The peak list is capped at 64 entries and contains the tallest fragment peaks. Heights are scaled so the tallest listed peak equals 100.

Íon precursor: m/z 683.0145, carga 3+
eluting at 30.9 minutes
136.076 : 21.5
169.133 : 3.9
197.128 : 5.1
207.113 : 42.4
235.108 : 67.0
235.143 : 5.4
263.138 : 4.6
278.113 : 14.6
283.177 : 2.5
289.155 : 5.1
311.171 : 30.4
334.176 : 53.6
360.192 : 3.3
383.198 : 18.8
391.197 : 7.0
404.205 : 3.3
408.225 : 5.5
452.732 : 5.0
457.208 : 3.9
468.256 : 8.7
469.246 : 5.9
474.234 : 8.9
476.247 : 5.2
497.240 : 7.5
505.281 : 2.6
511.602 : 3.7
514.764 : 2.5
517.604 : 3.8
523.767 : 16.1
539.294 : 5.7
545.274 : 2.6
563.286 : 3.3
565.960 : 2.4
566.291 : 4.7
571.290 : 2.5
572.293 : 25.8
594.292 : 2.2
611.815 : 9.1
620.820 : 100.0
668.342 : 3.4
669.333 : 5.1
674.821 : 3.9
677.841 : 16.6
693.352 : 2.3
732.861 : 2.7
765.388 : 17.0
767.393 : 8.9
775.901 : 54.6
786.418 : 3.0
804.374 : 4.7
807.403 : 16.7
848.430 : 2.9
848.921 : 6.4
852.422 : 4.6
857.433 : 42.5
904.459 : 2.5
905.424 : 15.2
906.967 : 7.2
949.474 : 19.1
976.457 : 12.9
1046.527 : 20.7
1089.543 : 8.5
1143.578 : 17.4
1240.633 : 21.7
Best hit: AYVYPVNPPPPSPEAPSHK
Probability correct: 0.99
Chemical formula: C96H139N23O27
Calculated monoisotopic mass: 2046.0211 Da
Error: +0.3 ppm
Explained intensity: 86%
Bond coverage: 14 of 18
Precursor neutral mass: 2046.022 Da
Order not shown by the fragments: A1-Y2, P16-K19
Fragment matches:
* 468.256 = y_4
* 539.294 = y_5
* 668.342 = y_6
* 765.388 = y_7
* 383.198 = y_7^2+
* 852.422 = y_8
* 949.474 = y_9
* 1046.527 = y_10
* 523.767 = y_10^2+
* 1143.578 = y_11
* 572.293 = y_11^2+
* 1240.633 = y_12
* 620.820 = y_12^2+
* 677.841 = y_13^2+
* 775.901 = y_15^2+
* 857.433 = y_16^2+
* 906.967 = y_17^2+
* 235.108 = b_2
* 334.176 = b_3
* 497.240 = b_4
* 594.292 = b_5
* 807.403 = b_7
* 904.459 = b_8
* 514.764 = y_10-18^2+
* 563.286 = y_11-18^2+
* 611.815 = y_12-18^2+
* 669.333 = y_13-17^2+
* 767.393 = y_15-17^2+
* 848.430 = y_16-18^2+
* 848.921 = y_16-17^2+
* 207.113 = a_2
* 469.246 = a_4
* 169.133 = int. PV-28
* 197.128 = int. PV
* 235.143 = int. YV-28
* 263.138 = int. YV
* 311.171 = int. PVN
* 360.192 = int. VYP
* 408.225 = int. PVNP
* 474.234 = int. YPVN
* 476.247 = int. PPPPS
* 505.281 = int. PVNPP
* 136.076 = imm Y

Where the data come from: Sample details: run type: standard. Fragment ions were generated by HCD. Origin: chemical peptide synthesis.